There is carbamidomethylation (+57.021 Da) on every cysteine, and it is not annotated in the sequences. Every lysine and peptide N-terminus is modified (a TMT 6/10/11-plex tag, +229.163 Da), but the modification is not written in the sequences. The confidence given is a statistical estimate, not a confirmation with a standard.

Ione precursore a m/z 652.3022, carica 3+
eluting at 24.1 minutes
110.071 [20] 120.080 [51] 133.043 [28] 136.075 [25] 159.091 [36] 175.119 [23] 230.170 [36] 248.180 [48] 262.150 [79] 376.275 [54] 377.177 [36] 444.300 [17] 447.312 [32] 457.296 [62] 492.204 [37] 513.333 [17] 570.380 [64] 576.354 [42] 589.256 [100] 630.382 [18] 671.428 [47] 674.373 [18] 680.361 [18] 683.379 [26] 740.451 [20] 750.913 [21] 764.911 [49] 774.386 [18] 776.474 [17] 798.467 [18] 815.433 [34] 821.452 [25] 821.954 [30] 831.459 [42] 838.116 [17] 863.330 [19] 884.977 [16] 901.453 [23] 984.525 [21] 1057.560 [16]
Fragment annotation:
immonium F 120.080
immonium C(cam) 133.043
y1 175.119
cleaved tag 230.170
y2 262.150
y3 377.177
b2 457.296
y4 492.204
b3 570.380
y5 589.256
b4 671.428
b5 831.459
y7 863.330
Call: NILTCFNNCPN(deam)DSR
Chance of being right: 99%
Also possible: none close
Modified residues: deamidation on N11
Formula: C77[13C]4H128N23[15N]O28S2
Precursor mass error: -1.4 ppm
Share of listed intensity explained: 47%
Bonds covered: 10 of 13
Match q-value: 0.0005
Protein's organism: Chaetomium thermophilum
Stretches of unproven order: N1-I2, F6-N7, N8-C9

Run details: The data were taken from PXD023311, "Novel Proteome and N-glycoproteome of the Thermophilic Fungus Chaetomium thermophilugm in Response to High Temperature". Taxonomy: Thermochaetoides thermophila. The sample: strain: CGMCC 3.17990; material: mycelium; medium: CCM medium; time: 3 days growth; temperature: 30, 50 and 55 °C mixed in one TMT set; fraction: 5. Cleavage enzyme: trypsin. Data were collected with HCD fragmentation on Q Exactive Plus.